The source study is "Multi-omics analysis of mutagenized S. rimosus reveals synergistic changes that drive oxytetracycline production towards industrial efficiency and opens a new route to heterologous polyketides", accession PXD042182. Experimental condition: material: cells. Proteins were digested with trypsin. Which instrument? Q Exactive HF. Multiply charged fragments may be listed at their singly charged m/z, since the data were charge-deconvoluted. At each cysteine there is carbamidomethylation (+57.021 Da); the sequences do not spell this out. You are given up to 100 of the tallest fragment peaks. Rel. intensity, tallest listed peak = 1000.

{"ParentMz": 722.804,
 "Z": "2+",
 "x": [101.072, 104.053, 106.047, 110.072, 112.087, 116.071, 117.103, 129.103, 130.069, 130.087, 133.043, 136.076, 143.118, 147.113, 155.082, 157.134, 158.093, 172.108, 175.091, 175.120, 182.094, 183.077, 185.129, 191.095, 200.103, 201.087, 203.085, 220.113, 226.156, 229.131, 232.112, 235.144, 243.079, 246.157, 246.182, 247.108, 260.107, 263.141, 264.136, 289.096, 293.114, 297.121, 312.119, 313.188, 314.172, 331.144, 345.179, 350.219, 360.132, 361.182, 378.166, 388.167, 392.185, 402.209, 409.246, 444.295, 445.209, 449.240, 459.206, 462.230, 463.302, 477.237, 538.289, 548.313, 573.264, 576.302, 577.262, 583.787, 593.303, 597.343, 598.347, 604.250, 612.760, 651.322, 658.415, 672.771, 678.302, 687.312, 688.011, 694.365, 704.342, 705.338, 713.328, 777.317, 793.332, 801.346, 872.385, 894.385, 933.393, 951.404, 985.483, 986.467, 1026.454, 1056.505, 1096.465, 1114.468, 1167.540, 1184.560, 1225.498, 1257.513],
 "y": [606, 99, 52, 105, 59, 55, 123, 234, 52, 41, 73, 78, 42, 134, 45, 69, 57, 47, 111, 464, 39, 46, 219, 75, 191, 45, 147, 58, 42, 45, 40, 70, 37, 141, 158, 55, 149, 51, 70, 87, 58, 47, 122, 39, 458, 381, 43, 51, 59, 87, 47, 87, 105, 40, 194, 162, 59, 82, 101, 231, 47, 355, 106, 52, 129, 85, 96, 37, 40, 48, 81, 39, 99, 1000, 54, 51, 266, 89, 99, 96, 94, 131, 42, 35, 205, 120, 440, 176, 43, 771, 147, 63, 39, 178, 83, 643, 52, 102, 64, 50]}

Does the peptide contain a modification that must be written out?
No, none.

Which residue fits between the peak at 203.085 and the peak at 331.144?
The spacing comes out at 128.059. That corresponds to glutamine (Q), residue mass 128.059.

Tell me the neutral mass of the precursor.
Mass (neutral) 1443.593 Da, computed as (m/z − 1.00728) × 2.

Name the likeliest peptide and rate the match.
MAQYGTDTDTADR
Chance of being right: 98%

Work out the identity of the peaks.
m/z 101.072: immonium Q
m/z 104.053: immonium M
m/z 112.087: immonium R-NH3
m/z 136.076: immonium Y
m/z 158.093: y1-NH3
m/z 175.091: a2
m/z 175.120: y1
m/z 203.085: b2
m/z 331.144: b3
m/z 361.182: y3
m/z 388.167: y7-H2O^2+
m/z 445.209: y4-NH3
m/z 462.230: y4
m/z 577.262: y5
m/z 612.760: y11-H2O^2+
m/z 678.302: y6
m/z 793.332: y7
m/z 894.385: y8
m/z 933.393: y9-H2O
m/z 951.404: y9
m/z 1096.465: y10-H2O
m/z 1114.468: y10
m/z 1225.498: y11-NH3

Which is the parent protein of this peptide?
Roadblock/LC7 domain protein (SRIMR7_26635, A0ABY3Z5Z1), residues 35 to 47.